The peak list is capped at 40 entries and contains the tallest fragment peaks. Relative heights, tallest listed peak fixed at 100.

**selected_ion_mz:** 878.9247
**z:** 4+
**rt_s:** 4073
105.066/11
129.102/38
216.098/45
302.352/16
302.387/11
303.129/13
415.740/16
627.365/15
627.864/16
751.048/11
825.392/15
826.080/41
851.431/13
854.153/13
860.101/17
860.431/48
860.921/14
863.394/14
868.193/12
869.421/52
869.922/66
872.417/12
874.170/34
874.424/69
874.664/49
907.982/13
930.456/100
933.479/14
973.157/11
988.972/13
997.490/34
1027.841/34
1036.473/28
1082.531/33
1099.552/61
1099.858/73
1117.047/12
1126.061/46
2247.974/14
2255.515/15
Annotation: 216.098 -> b2, 303.129 -> b3, 415.740 -> y6++, 751.048 -> y19+++, 826.080 -> y21+++, 851.431 -> y14++, 874.170 -> prec-H2O++++, 874.424 -> prec-NH3++++, 930.456 -> y24+++, 973.157 -> y25+++, 988.972 -> y16-NH3++, 997.490 -> y16++, 1036.473 -> b9, 1082.531 -> y18++, 1099.552 -> y28+++, 1117.047 -> y19-H2O++, 1126.061 -> y19++
Best hit: SQSEYKPDTPQSGLEYSGIQELEDRRSQQR isolated at M+1
Estimated probability: 90%
Other contenders: -
Modifications: none; Elemental formula: C146H231N45O56; Theoretical neutral mass: 3510.6611 Da; Explained intensity: 50%; Cleavages seen: 10 of 29; Organism: Homo sapiens; Observed mass: 3511.670 Da (M+1 peak)

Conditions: The sample was obtained from Homo sapiens. The sample: material: cultured breast cancer cells. Proteolysis was carried out with trypsin. Fragmentation mode: HCD.